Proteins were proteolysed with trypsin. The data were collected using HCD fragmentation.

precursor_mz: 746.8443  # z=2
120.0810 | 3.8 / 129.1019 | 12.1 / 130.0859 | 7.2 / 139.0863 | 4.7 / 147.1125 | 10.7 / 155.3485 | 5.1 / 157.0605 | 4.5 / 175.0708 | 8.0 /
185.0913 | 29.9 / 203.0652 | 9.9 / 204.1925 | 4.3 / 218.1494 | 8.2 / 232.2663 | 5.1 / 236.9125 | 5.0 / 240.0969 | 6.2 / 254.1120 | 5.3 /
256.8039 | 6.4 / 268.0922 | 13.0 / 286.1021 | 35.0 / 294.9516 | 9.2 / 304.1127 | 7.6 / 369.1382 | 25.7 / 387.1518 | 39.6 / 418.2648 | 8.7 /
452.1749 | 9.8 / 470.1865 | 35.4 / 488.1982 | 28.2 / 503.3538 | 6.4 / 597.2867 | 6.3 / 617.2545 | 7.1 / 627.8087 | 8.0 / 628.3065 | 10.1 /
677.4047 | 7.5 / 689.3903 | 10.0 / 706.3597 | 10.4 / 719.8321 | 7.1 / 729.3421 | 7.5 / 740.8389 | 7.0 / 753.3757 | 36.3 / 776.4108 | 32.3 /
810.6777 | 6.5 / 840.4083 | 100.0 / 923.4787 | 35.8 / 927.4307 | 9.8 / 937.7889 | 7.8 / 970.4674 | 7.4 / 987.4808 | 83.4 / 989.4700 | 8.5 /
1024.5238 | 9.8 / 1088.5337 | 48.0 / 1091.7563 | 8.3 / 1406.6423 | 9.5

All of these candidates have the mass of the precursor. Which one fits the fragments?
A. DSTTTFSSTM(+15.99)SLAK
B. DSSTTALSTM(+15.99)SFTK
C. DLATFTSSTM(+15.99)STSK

A, i.e. DSTTTFSSTM(+15.99)SLAK. Matched b and y ion counts: 9 for A, 2 for B and 1 for C.

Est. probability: 0.99
Assignments: 120.0810: imm F, 129.1019: y1-H2O, 130.0859: y1-NH3, 147.1125: y1, 175.0708: a2, 203.0652: b2, 218.1494: y2, 286.1021: b3-H2O, 304.1127: b3, 387.1518: b4-H2O, 418.2648: y4, 488.1982: b5-H2O, 753.3757: y7, 776.4108: y8-CH4SO, 840.4083: y8, 923.4787: y9-CH4SO, 987.4808: y9, 1024.5238: y10-CH4SO, 1088.5337: y10